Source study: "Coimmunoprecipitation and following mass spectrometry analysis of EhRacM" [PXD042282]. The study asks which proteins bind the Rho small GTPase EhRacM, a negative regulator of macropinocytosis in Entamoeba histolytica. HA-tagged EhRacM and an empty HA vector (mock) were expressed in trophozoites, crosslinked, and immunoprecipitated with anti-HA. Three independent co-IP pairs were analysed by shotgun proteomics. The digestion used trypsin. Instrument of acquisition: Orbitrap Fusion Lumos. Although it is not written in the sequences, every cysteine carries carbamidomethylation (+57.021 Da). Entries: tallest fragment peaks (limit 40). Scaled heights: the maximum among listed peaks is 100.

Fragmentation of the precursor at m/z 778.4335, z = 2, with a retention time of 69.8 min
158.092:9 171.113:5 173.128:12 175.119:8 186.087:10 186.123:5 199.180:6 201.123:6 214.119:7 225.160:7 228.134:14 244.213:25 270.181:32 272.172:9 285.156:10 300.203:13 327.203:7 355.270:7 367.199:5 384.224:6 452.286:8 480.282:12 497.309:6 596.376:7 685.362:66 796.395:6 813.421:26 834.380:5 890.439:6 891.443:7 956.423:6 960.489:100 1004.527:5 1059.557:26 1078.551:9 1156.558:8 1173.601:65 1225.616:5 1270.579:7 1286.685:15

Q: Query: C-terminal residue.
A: R, arginine.

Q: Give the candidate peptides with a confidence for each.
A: VGIINVFQPQSTPR
Confidence in the match: 0.99
Competing matches: none found

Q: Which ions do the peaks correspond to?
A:
- 158.092: y1-NH3
- 171.113: internal GI
- 175.119: y1
- 186.123: internal NV-CO
- 214.119: internal NV
- 228.134: internal IN
- 270.181: b3
- 272.172: y2
- 327.203: internal INV
- 480.282: b5-NH3
- 497.309: b5
- 596.376: b6
- 685.362: y6
- 796.395: y7-NH3
- 813.421: y7
- 960.489: y8
- 1059.557: y9
- 1173.601: y10
- 1286.685: y11